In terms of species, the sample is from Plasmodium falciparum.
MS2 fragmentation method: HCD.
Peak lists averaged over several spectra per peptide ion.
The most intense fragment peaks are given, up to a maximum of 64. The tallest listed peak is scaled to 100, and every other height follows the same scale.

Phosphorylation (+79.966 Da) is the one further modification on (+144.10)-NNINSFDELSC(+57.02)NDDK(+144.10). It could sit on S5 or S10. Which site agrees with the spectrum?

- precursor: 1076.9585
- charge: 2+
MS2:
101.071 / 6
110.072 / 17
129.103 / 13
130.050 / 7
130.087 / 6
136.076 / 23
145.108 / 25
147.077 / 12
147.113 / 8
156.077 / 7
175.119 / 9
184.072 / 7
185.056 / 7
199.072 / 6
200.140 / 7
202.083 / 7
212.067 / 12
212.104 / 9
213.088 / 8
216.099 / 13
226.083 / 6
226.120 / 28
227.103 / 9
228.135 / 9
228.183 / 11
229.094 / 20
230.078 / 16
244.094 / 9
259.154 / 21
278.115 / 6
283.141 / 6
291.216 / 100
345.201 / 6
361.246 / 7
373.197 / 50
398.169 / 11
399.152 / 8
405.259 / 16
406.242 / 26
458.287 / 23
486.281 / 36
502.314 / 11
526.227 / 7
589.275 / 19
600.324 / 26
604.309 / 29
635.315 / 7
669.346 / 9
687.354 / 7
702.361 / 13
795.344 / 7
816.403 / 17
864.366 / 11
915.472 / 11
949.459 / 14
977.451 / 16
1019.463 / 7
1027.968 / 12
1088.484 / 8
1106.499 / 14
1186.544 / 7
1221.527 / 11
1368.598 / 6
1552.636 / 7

The modified site is S10, giving (+144.10)-NNINSFDELS(+79.97)C(+57.02)NDDK(+144.10). Supporting ion data: b5 at 687.354 and b7 at 949.459. Fit: S10, not S5.

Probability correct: 99%
Peak identities: 291.216 y1 | 406.242 y2 | 635.315 y4 | 795.344 y5 | 259.154 b1 | 373.197 b2 | 486.281 b3 | 600.324 b4 | 687.354 b5 | 949.459 b7 | 864.366 y6-H3PO4 | 977.451 y7-H3PO4 | 1106.499 y8-H3PO4 | 1221.527 y9-H3PO4 | 1368.598 y10-H3PO4 | 669.346 b5-H2O | 345.201 a2 | 458.287 a3 | 1027.968 prec-H3PO4++ | 184.072 NS-H2O internal | 200.140 NI-CO internal | 202.083 NS internal | 228.135 NI internal | 230.078 ND internal | 145.108 whole tag